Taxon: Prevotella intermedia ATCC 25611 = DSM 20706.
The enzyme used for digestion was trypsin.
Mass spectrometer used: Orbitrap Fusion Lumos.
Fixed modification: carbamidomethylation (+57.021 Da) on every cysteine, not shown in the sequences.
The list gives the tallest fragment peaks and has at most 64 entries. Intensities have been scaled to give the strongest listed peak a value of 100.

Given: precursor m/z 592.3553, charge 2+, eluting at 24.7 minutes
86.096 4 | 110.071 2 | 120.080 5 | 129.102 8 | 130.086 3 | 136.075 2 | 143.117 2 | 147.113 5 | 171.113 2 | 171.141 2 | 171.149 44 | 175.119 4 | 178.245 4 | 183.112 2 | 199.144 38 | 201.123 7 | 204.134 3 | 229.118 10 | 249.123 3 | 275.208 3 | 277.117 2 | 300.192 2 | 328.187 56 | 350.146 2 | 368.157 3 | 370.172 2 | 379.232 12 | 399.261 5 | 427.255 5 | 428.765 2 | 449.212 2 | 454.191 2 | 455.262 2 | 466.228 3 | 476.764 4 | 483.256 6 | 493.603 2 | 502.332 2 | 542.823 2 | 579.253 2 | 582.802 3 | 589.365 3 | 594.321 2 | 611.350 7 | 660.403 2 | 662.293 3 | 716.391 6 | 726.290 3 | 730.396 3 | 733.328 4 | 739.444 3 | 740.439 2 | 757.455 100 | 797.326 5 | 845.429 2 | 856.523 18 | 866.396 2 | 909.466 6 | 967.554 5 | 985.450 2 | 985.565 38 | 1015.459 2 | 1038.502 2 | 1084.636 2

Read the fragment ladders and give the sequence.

The precursor, m/z 592.3553 with charge state 2+, has neutral mass 1182.696 Da.

y ladder from the C-terminus, baseline water + proton = 19.018:
y1 147.113: +128.095 = K
y2 275.208: +128.095 = K
y4 502.332: +227.124 = a gap (could be A + R, or L/I + N, or Q + V, in either order)
y5 589.365: +87.033 = S
y6 660.403: +71.038 = A
y7 757.455: +97.052 = P
y8 856.523: +99.068 = V
y9 985.565: +129.042 = E
y10 1084.636: +99.071 = V
Intact peptide (MH+) less the final y ion: 99.07 = V

b ions read from the N-terminal end; the starting point is a proton (1.007):
b2 199.144: +198.137 = possibly V + V
b3 328.187: +129.043 = E
b4 427.255: +99.068 = V

Partial sequence: VVEVPAS{227.124}KK.

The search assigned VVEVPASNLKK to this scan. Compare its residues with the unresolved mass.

NL weighs 227.127, for the gap of 227.124.
The whole peptide comes to 1182.697 Da, against 1182.696 measured.

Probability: 0.99
Ion assignments:
mz,ion
86.096,L/I immonium
129.102,y1-18
130.086,y1-17
147.113,y1
171.149,a2
199.144,b2
201.123,VE-28 internal
229.118,VE internal
275.208,y2
300.192,a3
328.187,b3
370.172,PASN internal
379.232,y7^2+
399.261,a4
427.255,b4
428.765,y8^2+
483.256,PASNL internal
502.332,y4
542.823,y10^2+
589.365,y5
611.350,PASNLK internal
660.403,y6
739.444,y7-18
757.455,y7
856.523,y8
967.554,y9-18
985.565,y9
1084.636,y10